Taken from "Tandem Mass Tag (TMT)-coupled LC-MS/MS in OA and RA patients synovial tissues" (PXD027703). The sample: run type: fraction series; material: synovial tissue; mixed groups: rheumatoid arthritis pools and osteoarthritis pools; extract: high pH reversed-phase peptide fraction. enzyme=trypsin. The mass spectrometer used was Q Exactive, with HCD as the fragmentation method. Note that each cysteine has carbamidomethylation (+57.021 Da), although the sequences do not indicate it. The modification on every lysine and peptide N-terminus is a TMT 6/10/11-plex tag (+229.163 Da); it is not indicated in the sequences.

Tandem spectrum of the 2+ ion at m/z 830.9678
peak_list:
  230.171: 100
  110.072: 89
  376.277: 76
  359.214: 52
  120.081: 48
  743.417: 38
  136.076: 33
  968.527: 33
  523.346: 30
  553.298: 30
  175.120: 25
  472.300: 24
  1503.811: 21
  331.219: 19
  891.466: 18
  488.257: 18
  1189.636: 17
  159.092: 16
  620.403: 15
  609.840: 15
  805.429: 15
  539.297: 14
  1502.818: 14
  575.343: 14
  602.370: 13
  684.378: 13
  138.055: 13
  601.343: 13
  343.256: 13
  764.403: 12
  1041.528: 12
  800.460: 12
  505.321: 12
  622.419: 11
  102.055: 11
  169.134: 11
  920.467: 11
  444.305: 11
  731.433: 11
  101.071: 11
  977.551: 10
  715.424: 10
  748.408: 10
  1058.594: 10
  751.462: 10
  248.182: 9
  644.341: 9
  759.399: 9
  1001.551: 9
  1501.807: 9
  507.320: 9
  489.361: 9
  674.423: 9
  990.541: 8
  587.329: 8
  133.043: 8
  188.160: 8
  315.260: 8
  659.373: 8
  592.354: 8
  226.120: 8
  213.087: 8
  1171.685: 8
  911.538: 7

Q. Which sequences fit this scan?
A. ELPDLEDLMK
Chance of being right: 0.99

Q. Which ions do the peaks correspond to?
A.
ion	m/z
y1 +K	376.277
y2 +M	507.320
y3 +L	620.403
y6 +LED	977.551
y8 +PD	1189.636
b1 +E	359.214
b2 +L	472.300
b4 +PD	684.378
b7 +LED	1041.528
a1	331.219
a2	444.305
Imm-E	102.055
tag ion	230.171